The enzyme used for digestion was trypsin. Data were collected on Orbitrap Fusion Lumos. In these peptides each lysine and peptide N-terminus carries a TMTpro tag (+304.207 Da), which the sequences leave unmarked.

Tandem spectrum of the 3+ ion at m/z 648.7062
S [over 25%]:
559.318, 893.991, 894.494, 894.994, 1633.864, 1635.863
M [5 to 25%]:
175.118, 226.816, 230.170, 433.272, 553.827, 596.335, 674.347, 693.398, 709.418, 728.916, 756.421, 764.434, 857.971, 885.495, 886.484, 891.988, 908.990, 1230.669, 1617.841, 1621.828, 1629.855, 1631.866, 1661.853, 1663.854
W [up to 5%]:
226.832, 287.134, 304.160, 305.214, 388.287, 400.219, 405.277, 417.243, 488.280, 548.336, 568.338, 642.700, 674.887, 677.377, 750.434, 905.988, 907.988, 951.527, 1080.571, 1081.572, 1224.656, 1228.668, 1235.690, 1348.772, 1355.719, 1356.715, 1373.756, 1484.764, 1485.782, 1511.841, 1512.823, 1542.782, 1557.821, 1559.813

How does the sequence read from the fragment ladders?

Precursor neutral mass is 1943.097 Da (m/z 648.7062, charge state 3+).

y ladder (C-terminus first), start = water + proton (19.018):
y1 175.118: +156.100 = R
y2 304.160: +129.042 = E
y3 417.243: +113.083 = L/I
y4 488.280: +71.037 = A
y5 559.318: +71.038 = A
y6 674.347: +115.029 = D
y8 1235.690: +561.343 = a gap that fits E + K(+304.21) (order open)
y9 1348.772: +113.082 = L/I
y10 1511.841: +163.069 = Y
Whole peptide (MH+) minus the last y ion: 432.26 = Q with the terminal +304.21

b series, reading in from the N-terminus, initial value a proton (1.007):
b1 433.272: +432.265 = Q with the terminal +304.21
b2 596.335: +163.063 = Y
b3 709.418: +113.083 = L/I

From these steps alone: QYL{561.343}DAALER. Read L as L or I.

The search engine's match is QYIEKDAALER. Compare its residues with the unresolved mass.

EK[TMTpro] accounts for the 561.343 gap (calc. 561.345).
Its calculated mass is 1943.097 Da, and the precursor gives 1943.097.

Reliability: very strong
Ions assigned:
175.118 y1
304.160 y2
417.243 y3
488.280 y4
559.318 y5
674.347 y6
553.827 y7^2
1235.690 y8
1348.772 y9
674.887 y9^2
1511.841 y10
756.421 y10^2
433.272 b1
596.335 b2
709.418 b3
693.398 b6^2
728.916 b7^2
764.434 b8^2
885.495 b10^2
287.134 y2-17
400.219 y3-17
405.277 a1
568.338 a2
642.700 precursor-18^3
677.377 int. EKD
305.214 intact tag